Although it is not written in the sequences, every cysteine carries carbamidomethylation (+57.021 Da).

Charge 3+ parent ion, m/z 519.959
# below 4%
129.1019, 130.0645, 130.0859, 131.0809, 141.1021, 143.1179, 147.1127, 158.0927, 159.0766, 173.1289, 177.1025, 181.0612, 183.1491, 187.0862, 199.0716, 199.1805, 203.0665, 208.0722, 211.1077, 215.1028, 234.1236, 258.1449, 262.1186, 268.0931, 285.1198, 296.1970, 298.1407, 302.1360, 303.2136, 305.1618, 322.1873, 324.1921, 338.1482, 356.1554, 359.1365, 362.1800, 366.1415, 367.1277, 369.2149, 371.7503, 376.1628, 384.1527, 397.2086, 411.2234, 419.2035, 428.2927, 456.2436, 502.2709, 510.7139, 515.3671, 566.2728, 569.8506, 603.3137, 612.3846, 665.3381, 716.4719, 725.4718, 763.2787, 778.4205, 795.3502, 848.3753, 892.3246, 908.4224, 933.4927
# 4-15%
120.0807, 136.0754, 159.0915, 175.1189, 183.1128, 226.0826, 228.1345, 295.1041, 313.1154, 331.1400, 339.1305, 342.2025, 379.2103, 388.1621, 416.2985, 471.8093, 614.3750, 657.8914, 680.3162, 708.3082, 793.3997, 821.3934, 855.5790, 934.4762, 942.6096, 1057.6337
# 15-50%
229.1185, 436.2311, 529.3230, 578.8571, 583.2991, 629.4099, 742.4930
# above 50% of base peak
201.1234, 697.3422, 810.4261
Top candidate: ENSAVDSLLNVLKR
Estimated confidence: 99%
Other candidates: none close
PTMs: none | Formula: C66H116N20O23 | Bonds covered: 12 of 13 | Measured neutral mass: 1556.855 Da
What each peak is:
* 529.3230 = y9++
* 578.8571 = y10++
* 629.4099 = y5+
* 742.4930 = y6+
* 175.1189 = y1+
* 471.8093 = y8++
* 1057.6337 = y9+
* 657.8914 = y12++
* 942.6096 = y8+
* 226.0826 = b2-H2O+
* 614.3750 = y11++
* 416.2985 = y3+
* 855.5790 = y7+
* 313.1154 = b3-H2O+
* 515.3671 = y4+
* 384.1527 = b4-H2O+
* 428.2927 = y7++
* 612.3846 = y5-NH3+
* 371.7503 = y6++
* 258.1449 = int(SAV)
* 302.1360 = int(VDS)
* 158.0927 = y1-NH3+
* 303.2136 = y2+
* 569.8506 = y10-H2O++
* 725.4718 = y6-NH3+

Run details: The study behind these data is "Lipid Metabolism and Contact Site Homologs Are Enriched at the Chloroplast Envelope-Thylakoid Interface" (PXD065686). The sample under study is from Lathyrus oleraceus. Proteins were digested with trypsin. Mass spectrometer used: Orbitrap Eclipse.